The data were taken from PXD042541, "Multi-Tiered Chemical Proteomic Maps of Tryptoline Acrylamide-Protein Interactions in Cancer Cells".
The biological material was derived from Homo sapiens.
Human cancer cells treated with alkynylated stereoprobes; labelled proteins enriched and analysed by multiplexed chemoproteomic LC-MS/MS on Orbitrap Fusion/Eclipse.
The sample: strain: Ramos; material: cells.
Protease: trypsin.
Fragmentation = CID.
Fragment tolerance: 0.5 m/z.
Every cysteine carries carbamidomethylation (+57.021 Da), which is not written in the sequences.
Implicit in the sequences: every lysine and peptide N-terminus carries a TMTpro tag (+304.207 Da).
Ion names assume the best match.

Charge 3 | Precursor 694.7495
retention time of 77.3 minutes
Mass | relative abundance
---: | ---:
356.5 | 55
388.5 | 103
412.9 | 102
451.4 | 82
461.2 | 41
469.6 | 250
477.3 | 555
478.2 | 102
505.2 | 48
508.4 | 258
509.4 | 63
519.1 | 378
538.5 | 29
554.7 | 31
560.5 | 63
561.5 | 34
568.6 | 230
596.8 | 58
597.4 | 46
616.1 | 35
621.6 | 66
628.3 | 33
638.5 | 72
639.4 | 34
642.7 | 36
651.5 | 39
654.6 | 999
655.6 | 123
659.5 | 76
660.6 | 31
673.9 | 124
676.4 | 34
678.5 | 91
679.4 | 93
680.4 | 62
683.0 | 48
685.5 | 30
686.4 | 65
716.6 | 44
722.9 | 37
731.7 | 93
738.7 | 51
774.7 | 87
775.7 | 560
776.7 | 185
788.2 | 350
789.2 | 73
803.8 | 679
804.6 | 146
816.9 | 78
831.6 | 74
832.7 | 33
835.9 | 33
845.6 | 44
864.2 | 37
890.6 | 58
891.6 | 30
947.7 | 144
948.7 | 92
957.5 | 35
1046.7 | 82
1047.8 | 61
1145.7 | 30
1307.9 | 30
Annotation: y(1) +K (451.4), y(2) +G (508.4), y(3) +L (621.6), y(4) +G (678.5), y(5) +P (775.7), y(5)(2+) (388.5), y(6) +D (890.6), y(7) +G (947.7), y(8) +V (1046.7), y(9) +V (1145.7), y(13)(2+) (803.8), b(2) +GD (477.3), b(4)(2+) +PH (356.5), b(5)(2+) +I (412.9), b(6)(2+) +L (469.6), b(7)(2+) +V (519.1), b(8)(2+) +V (568.6), b(10) +GD (1307.9), b(10)(2+) (654.6), b(12)(2+) +PG (731.7), b(13)(2+) +L (788.2), b(2)+i (478.2), y(2)+i (509.4), y(5)+i (776.7), y(6)+i (891.6), y(7)+i (948.7), y(8)+i (1047.8)
Suggested sequence: GDPHILVVGDPGLGK
Estimated confidence: very high, 99%
Close rivals: -
Precursor error: +6.5 ppm
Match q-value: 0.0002
Protein match: DNA helicase MCM8 (MCM8, Q9UJA3)
Residues: 446-460
Species: Homo sapiens
Observed mass: 2081.227 Da